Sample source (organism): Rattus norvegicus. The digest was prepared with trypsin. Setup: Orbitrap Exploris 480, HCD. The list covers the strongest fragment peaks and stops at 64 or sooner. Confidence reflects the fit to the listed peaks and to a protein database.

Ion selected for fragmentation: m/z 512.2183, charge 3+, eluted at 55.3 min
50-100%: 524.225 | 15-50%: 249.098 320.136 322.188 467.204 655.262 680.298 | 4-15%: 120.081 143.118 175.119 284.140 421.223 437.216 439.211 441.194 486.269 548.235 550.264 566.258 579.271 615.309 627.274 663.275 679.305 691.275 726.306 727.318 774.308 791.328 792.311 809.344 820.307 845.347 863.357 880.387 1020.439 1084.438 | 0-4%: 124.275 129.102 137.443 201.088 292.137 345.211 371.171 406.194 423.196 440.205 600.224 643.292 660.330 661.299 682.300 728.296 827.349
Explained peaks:
imm F: 120.081
y1: 175.119
internal AE: 201.088
b2: 249.098
a3: 292.137
b3: 320.136
y2: 322.188
y3: 437.216
a4: 439.211
b4: 467.204
b5: 524.225
y4: 566.258
a6: 627.274
b6: 655.262
y5-NH3: 663.275
y5: 680.298
b7: 726.306
y6-H2O: 791.328
y6-NH3: 792.311
y6: 809.344
y7-NH3: 863.357
y7: 880.387
Candidates:
1) [Gln->pyro-Glu]-QHAFGMAENEDFR (0.99)
Mods: cyclisation to pyroglutamate on the N-terminus; Precursor error: +1.6 ppm; Share of listed intensity explained: 70%; Backbone bonds with an ion: 11 of 12; From protein: Synapsin-2 (Syn2, Q63537); Taxon: Rattus norvegicus; Order not fixed by the main ion series: Q1-H2